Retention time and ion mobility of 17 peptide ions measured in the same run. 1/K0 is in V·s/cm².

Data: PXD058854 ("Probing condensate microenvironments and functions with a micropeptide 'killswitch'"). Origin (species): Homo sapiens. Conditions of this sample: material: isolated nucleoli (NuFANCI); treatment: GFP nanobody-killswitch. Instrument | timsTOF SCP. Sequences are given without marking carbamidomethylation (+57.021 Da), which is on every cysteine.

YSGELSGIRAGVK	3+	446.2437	23.0	0.784
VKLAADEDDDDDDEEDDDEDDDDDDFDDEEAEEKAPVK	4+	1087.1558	27.4	0.907
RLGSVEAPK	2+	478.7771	13.8	0.833
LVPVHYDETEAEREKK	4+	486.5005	17.0	0.738
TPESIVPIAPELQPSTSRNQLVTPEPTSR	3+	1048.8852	43.7	1.047
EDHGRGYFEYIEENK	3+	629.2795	29.1	0.825
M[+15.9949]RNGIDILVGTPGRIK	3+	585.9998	33.6	0.888
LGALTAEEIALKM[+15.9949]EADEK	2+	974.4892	43.5	1.171
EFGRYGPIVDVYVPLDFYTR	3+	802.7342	57.0	0.945
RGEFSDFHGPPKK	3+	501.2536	15.5	0.781
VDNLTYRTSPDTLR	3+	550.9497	23.9	0.848
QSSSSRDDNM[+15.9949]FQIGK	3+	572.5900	18.2	0.777
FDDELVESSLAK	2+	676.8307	36.2	0.962
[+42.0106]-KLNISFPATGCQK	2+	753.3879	37.6	1.009
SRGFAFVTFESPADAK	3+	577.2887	40.6	0.801
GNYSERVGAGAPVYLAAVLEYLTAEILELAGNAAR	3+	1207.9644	66.2	1.182
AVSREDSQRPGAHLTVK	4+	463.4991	13.1	0.768